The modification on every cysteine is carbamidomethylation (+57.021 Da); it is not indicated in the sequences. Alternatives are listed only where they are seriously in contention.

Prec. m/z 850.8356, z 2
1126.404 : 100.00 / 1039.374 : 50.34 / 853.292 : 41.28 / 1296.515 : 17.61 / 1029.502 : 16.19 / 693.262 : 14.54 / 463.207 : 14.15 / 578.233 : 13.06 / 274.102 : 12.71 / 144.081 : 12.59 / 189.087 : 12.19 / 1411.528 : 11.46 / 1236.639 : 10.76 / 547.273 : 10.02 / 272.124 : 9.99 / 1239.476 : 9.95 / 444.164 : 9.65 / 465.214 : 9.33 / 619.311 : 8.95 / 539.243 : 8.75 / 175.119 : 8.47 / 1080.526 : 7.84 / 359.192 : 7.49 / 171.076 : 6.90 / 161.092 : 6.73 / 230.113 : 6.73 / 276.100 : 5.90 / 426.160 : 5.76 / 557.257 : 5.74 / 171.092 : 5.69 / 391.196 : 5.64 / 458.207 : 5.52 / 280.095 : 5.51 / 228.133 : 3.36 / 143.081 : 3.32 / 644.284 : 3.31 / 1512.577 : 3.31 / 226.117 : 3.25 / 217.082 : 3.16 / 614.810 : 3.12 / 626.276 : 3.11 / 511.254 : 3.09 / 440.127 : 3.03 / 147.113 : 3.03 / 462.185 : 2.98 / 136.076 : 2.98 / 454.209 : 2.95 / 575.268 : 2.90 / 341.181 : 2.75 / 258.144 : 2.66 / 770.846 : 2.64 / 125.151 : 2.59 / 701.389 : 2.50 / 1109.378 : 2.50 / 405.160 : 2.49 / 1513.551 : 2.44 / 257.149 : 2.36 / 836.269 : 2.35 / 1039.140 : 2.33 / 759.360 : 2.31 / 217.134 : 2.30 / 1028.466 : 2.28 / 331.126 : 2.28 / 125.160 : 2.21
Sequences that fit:
1. STTDGLSWCDDCQR | firm, 99%
Modified residues: only the fixed ones
Monoisotopic mass: 1699.6566 Da
Mass error: +0.0 ppm
Matched intensity: 68%
Bonds covered: 11 of 13
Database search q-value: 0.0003
Organism: Psylliodes chrysocephalus
Order not shown by the fragments: S1-T2, C12-Q13
Matched peaks:
161.092: a2
171.076: b2-H2O
175.119: y1
189.087: b2
217.082: int TD
258.144: int GLS
272.124: b3-H2O
274.102: int TDG
405.160: b4
444.164: b5-H2O
462.185: b5
463.207: y3
547.273: a6
557.257: b6-H2O
575.268: b6
578.233: y4
644.284: b7-H2O
693.262: y5
836.269: y6-NH3
853.292: y6
1039.374: y7
1109.378: y8-NH3
1126.404: y8
1239.476: y9
1296.515: y10
1411.528: y11
1512.577: y12

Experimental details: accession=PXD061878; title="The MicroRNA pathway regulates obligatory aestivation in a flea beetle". This sample is of Psylliodes chrysocephalus origin. Proteins were cut into peptides with trypsin. Precursors were fragmented using HCD; instrument: Q Exactive.